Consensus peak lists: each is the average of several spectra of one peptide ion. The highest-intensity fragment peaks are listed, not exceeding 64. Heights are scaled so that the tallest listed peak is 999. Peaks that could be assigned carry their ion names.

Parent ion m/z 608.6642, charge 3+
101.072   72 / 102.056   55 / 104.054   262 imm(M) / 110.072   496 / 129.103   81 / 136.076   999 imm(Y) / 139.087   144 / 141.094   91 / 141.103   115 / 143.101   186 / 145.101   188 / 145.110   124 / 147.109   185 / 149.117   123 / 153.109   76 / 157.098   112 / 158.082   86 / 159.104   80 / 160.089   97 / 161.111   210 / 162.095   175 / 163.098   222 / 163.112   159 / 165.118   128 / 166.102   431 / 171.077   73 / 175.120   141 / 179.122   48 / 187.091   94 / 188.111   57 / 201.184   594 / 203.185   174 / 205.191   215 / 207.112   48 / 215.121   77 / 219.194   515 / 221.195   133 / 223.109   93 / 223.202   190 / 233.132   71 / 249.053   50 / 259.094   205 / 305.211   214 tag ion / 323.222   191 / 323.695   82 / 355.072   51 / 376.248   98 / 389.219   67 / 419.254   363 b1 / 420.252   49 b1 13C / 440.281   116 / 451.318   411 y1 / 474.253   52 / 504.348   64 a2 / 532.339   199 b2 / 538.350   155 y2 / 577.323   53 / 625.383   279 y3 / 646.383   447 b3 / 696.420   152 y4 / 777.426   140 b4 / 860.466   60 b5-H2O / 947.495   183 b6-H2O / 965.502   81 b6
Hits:
- (itraq8)-NINMTSYASSK(itraq8) [99%]
Modifications: an iTRAQ 8-plex tag on the N-terminus and an iTRAQ 8-plex tag on K11
Theoretical neutral mass: 1822.9709 Da
Explained intensity: 36%
From protein: 7alpha-hydroxysteroid dehydrogenase (hdhA, P0AET8)
Protein positions: 153-163
Organism: Escherichia coli
Order not fixed by the main ion series: T5-S6

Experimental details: Sample species: Escherichia coli. Acquired with HCD fragmentation.